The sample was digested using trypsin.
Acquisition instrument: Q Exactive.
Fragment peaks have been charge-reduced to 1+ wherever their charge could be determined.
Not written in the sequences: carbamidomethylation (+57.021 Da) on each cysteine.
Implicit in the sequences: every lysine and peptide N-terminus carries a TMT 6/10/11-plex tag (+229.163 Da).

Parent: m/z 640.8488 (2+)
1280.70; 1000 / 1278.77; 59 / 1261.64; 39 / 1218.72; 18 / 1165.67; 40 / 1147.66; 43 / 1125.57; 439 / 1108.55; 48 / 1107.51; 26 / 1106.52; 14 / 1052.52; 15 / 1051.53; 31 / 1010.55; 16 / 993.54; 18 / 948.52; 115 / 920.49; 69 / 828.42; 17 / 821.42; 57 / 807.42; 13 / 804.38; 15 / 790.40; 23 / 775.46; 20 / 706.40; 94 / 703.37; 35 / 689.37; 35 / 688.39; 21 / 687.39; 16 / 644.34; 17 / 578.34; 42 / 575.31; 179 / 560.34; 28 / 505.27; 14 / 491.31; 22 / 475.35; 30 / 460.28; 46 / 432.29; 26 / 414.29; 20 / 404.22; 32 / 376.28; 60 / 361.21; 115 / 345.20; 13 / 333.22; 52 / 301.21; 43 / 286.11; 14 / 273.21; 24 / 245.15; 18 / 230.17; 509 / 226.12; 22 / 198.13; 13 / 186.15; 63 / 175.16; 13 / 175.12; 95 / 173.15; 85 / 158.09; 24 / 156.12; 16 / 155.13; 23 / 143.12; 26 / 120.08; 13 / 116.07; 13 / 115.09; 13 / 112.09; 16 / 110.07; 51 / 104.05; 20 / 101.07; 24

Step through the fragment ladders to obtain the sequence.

The 2+ precursor ion, m/z 640.8488, has neutral mass 1279.683 Da.

y ions in order from the C-terminus, measured from water plus a proton (19.018):
y2 491.31: +472.29 = possibly D + K(+229.16) (order not shown)
y3 578.34: +87.03 = S
y4 706.40: +128.06 = Q
y5 821.42: +115.02 = D
y6 920.49: +99.07 = V
Subtracting the last y ion from MH+: 360.20 = M with the terminal +229.16

Take a proton (1.007) as the start and read the b series from the N-terminus:
b1 361.21: +360.20 = M with the terminal +229.16
b2 460.28: +99.07 = V
b3 575.31: +115.03 = D
b4 703.37: +128.06 = Q
b5 790.40: +87.03 = S
b6 1147.66: +357.26 = K(+229.16)
Remainder from the last b ion to MH+ minus water: 115.02 = possibly D

Partial sequence: MVDQSK[gap 115.02].

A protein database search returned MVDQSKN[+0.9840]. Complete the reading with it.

N[+0.9840] accounts for the 115.02 gap (calc. 115.027).
Its calculated mass is 1279.685 Da, and the precursor gives 1279.683.

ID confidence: confident, 99%
Interpreted peaks: 1280.70 [precursor], 230.17 [cleaved tag], 575.31 [b3], 361.21 [b1], 706.40 [y4], 920.49 [y6], 821.42 [y5], 333.22 [a1], 460.28 [b2], 1147.66 [b6], 578.34 [y3], 703.37 [b4], 689.37 [y4-17], 432.29 [a2], 101.07 [immonium Q], 790.40 [b5], 491.31 [y2], 688.39 [y4-18], 104.05 [immonium M]